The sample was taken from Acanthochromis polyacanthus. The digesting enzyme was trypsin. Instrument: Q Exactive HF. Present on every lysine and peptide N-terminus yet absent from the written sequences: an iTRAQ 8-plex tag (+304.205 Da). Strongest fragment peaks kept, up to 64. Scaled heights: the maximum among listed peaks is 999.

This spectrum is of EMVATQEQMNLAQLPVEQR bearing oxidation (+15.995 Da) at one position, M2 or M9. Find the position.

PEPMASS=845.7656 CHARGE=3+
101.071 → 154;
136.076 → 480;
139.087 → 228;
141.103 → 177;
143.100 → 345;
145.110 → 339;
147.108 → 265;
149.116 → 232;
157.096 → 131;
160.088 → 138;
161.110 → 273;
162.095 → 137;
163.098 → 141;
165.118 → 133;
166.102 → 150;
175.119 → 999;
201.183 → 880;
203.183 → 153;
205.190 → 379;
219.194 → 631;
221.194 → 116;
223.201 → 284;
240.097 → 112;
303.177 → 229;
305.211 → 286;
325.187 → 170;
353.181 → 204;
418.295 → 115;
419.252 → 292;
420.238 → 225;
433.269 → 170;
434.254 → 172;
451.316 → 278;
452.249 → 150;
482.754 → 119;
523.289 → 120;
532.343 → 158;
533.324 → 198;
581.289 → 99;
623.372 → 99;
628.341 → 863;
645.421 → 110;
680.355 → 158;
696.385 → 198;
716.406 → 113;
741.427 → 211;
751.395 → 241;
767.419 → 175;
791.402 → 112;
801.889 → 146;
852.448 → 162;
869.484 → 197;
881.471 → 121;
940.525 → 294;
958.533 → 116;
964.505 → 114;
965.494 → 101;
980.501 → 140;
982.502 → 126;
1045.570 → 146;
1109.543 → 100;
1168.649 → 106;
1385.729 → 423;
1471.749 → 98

The modification is on M2: EM[Oxidation]VATQEQMNLAQLPVEQR. Placement on M2 fits b3 at 680.355, b4 at 751.395 and b6 at 980.501; placement on M9 does not.

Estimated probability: 99%
Labelled peaks:
175.12 y1
303.18 y2
628.34 y5
741.43 y6
869.48 y7
940.53 y8
434.25 b1
581.29 b2
680.36 b3
751.40 b4
852.45 b5
980.50 b6
1109.54 b7
101.07 Q immonium
305.21 cleaved tag
Another precursor seems to contribute: DLYANTVLSGGTTM[Oxidation]YPGIADR [z=3] - b2 533.32, b3 696.39, b4 767.42, y7 791.40, b5 881.47